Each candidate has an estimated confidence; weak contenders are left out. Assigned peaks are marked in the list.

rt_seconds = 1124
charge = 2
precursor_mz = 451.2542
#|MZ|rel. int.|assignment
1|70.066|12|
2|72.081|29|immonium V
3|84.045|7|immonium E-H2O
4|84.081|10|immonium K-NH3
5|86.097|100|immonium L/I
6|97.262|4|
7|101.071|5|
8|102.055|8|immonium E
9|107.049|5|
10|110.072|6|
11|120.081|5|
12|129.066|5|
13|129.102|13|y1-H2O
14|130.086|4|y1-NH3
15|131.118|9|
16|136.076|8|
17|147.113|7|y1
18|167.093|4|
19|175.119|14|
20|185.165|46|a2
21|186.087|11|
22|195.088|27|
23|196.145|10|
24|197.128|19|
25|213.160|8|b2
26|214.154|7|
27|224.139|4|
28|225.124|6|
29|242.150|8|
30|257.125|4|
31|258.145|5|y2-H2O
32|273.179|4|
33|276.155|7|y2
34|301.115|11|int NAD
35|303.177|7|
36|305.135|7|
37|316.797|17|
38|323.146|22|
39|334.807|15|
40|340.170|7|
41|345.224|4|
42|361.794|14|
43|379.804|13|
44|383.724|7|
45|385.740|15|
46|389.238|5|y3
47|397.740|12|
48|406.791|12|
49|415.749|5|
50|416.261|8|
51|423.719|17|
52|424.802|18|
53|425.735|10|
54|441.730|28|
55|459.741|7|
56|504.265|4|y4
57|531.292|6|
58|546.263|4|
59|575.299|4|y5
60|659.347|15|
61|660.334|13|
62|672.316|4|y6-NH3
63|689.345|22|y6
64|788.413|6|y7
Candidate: LVNADLEK, confident
PTMs: none
Mass error: +2.4 ppm
Explained intensity: 40%
Bonds covered: 7 of 7
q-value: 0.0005
Residues the ladder does not order: none

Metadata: The digesting enzyme was trypsin. Fragmentation by HCD.